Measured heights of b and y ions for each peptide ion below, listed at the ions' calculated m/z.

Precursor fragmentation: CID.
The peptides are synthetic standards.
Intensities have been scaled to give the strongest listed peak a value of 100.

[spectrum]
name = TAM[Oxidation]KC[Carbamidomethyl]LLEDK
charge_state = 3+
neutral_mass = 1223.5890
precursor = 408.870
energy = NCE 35
147.113/2 <y1>; 173.092/11 <b2>
252.637/4 <y4++>; 262.140/10 <y2>
304.630/2 <b5++>; 320.127/1 <b3>
361.172/9 <b6++>; 389.194/4 <y6++>
391.182/16 <y3>; 417.714/2 <b7++>
453.242/7 <y7++>; 482.236/5 <b8++>
504.266/26 <y4>; 526.759/100 <y8++>
539.749/2 <b9++>; 562.278/22 <y9++>
608.253/3 <b5>; 617.350/4 <y5>
721.337/4 <b6>; 777.381/1 <y6>

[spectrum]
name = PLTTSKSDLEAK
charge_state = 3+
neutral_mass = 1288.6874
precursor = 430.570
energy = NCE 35
147.113/3 <y1>; 211.144/10 <b2>
218.150/23 <y2>; 288.155/1 <y5++>
312.192/4 <b3>; 314.687/2 <b6++>
331.671/3 <y6++>; 347.193/2 <y3>
358.203/3 <b7++>; 395.719/5 <y7++>
413.239/15 <b4>; 415.716/12 <b8++>
439.235/3 <y8++>; 460.277/11 <y4>
472.258/3 <b9++>; 489.759/7 <y9++>
500.271/5 <b5>; 536.780/13 <b10++>
540.283/100 <y10++>; 572.298/4 <b11++>
575.304/5 <y5>; 596.825/27 <y11++>
628.366/3 <b6>; 662.336/11 <y6>
877.463/2 <y8>

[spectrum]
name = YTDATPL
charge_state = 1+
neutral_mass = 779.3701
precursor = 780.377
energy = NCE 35
229.155/3 <y2>; 265.118/2 <b2>
330.202/4 <y3>; 380.145/4 <b3>
451.182/3 <b4>; 516.266/17 <y5>
552.230/100 <b5>; 649.283/2 <b6>

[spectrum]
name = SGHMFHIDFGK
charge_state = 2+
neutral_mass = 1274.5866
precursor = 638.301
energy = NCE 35
204.134/4 <y2>; 282.120/17 <b3>
351.203/53 <y3>; 413.160/14 <b4>
463.203/4 <b8++>; 466.230/19 <y4>
497.744/3 <y8++>; 536.737/4 <b9++>
560.229/20 <b5>; 565.248/8 <b10++>
566.274/100 <y9++>; 579.314/15 <y5>
594.785/9 <y10++>; 697.287/15 <b6>
716.373/31 <y6>; 810.372/20 <b7>
863.441/59 <y7>; 925.398/76 <b8>
994.482/47 <y8>; 1072.467/15 <b9>
1129.488/10 <b10>; 1131.540/1 <y9>

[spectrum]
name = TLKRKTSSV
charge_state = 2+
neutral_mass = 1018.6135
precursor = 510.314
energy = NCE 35
205.118/9 <y2>; 215.139/9 <b2>
292.150/4 <y3>; 314.219/6 <b5++>
343.234/4 <b3>; 364.742/4 <b6++>
393.198/4 <y4>; 403.248/47 <y7++>
408.259/32 <b7++>; 451.775/100 <b8++>
459.790/13 <y8++>; 499.335/6 <b4>
521.293/9 <y5>; 627.430/23 <b5>
677.394/19 <y6>; 728.478/11 <b6>
805.489/40 <y7>; 815.510/2 <b7>

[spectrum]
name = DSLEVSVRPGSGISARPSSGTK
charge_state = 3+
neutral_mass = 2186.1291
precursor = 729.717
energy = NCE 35
316.150/3 <b3>; 445.193/9 <b4>
544.261/2 <b5>; 576.299/5 <y6>
651.344/12 <y14++>; 692.857/1 <b14++>
778.929/17 <y16++>; 803.437/2 <y8>
806.426/7 <b16++>; 822.445/91 <y17++>
854.952/3 <b17++>; 871.979/100 <y18++>
886.463/5 <b8>; 890.469/6 <y9>
898.469/2 <b18++>; 936.500/85 <y19++>
941.984/2 <b19++>; 970.495/6 <b20++>
993.042/14 <y20++>; 1003.553/1 <y10>
1021.019/20 <b21++>; 1184.591/2 <b12>
1301.681/2 <y14>

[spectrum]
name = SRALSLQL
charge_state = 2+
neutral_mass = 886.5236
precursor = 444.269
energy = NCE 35
132.102/6 <y1>; 244.140/4 <b2>
260.160/13 <y2>; 315.178/9 <b3>
373.245/4 <y3>; 378.722/100 <b7++>
400.753/1 <y7++>; 428.262/22 <b4>
460.277/9 <y4>; 515.294/9 <b5>
628.378/30 <b6>; 644.398/4 <y6>
756.436/45 <b7>